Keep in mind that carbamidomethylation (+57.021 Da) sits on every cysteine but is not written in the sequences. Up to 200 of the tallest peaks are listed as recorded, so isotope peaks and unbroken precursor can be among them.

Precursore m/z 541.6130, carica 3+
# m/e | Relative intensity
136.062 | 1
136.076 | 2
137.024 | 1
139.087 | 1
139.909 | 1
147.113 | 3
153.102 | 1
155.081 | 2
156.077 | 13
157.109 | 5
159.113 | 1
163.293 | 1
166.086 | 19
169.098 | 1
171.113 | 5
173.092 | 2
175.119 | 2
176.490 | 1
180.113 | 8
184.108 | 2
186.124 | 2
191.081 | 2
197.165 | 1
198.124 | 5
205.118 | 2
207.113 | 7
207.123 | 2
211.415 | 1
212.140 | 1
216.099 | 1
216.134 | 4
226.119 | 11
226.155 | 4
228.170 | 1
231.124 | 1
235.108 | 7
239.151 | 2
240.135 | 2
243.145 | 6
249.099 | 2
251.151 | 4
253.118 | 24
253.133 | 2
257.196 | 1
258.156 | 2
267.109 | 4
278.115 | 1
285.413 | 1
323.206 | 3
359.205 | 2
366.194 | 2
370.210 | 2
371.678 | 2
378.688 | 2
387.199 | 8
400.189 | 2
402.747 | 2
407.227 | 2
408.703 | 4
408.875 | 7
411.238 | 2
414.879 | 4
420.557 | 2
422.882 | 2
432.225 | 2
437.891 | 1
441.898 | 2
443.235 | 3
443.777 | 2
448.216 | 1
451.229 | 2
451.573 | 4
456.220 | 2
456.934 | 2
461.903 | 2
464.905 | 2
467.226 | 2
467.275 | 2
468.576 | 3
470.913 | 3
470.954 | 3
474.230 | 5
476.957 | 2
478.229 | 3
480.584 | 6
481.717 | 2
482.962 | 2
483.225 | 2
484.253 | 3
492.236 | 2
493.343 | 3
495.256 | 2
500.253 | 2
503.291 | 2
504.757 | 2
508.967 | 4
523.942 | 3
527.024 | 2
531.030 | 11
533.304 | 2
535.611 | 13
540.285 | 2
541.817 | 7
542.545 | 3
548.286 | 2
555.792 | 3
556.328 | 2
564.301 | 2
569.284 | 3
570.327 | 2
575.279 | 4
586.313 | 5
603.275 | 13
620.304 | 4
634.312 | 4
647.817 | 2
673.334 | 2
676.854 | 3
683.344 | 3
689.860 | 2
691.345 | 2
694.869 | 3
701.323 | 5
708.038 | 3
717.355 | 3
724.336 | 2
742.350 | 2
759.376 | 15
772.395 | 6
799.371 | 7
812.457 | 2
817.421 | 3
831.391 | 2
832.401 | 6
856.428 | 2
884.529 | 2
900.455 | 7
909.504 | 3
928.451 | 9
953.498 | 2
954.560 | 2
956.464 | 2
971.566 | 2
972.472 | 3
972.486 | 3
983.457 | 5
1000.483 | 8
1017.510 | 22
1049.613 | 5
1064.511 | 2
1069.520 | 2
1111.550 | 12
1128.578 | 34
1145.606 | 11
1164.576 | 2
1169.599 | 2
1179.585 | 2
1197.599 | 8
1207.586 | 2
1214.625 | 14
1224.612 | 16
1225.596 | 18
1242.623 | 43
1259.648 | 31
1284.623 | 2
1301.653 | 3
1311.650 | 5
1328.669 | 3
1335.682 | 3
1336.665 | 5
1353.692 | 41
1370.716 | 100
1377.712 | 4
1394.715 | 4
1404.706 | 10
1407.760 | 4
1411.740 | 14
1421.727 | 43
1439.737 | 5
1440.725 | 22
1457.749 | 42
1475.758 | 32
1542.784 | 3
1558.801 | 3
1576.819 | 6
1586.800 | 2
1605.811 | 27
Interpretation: RTESERGPSKNKSF [0.99]
Mods: none
Elemental formula: C67H111N23O24
Source protein: Nop domain-containing protein (nol-58, O45012)
Taxon: Caenorhabditis elegans
Measured neutral mass: 1621.817 Da
Stretches of unproven order: R1-T2, P8-S9
Annotated peaks:
155.081  internal GP
166.086  y1
198.124  internal SK-H2O
216.134  internal SK
235.108  y2-H2O
243.145  internal KN
253.118  y2
258.156  b2
359.205  a3
370.210  internal GPSK
371.678  b6-NH3²⁺
387.199  b3
400.189  b7-NH3²⁺
408.703  b7²⁺
456.220  b4-H2O
474.230  b4
478.229  y4-NH3
492.236  b9-NH3²⁺
495.256  y4
535.611  p-H2O³⁺
555.792  b10-H2O²⁺
575.279  a5
603.275  b5
676.854  b12-H2O²⁺
683.344  y12²⁺
742.350  b6-NH3
759.376  b6
799.371  b7-NH3
972.486  a9
983.457  b9-NH3
1000.483  b9
1111.550  b10-NH3
1128.578  b10
1214.625  a11
1224.612  b11-H2O
1225.596  b11-NH3
1242.623  b11
1353.692  b12-NH3
1370.716  b12
1439.737  b13-H2O
1440.725  b13-NH3
1457.749  b13

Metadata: The material is from Caenorhabditis elegans. Experimental condition: strain: syp-4::ha(ie29); gfp::cosa-1(meIs8); genotype: HA-tagged SYP-4, GFP-tagged COSA-1; material: meiotic nuclei from germline; time: young adult (48 hours after L1); medium: peptone-enriched nematode growth medium with E. coli OP50; treatment: bait: anti-HA antibody (SYP-4::HA); extract: anti-HA immunoprecipitation, in-gel digestion. Protease: chymotrypsin.